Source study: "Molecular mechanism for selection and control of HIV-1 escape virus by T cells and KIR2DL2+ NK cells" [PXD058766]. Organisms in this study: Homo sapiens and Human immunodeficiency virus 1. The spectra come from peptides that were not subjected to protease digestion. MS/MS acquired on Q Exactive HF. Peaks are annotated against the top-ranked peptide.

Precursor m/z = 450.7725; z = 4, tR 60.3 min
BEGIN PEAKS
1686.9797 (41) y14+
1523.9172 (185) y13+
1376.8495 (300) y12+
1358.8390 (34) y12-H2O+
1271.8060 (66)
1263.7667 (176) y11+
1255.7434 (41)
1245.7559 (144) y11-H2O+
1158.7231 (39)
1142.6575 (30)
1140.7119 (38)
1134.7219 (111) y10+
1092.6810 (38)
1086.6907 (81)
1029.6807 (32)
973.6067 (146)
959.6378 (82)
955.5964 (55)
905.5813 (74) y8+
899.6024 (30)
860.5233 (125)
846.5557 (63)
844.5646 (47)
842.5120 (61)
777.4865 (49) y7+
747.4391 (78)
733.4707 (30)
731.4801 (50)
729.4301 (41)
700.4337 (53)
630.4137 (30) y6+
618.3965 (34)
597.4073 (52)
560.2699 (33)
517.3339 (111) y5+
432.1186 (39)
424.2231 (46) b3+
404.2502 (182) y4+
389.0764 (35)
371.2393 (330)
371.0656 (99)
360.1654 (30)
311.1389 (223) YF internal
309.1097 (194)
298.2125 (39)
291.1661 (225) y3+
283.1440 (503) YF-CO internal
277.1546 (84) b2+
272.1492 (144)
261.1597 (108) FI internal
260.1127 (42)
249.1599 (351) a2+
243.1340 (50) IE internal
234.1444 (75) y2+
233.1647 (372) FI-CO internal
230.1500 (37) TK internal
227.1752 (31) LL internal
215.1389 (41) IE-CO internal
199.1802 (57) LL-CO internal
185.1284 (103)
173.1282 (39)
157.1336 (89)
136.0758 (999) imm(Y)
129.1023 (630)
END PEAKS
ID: IYFIETKKFLLIGKS
Confidence: very strong
Competing matches: nothing close
Formula: C89H142N18O21
Calculated mass: 1799.0597 Da
Error: +0.7 ppm
Intensity explained: 59%
Bond coverage: 12 of 14
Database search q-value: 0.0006
Protein's organism: Homo sapiens
Measured neutral mass: 1799.061 Da
Order not shown by the fragments: T6-K7, K14-S15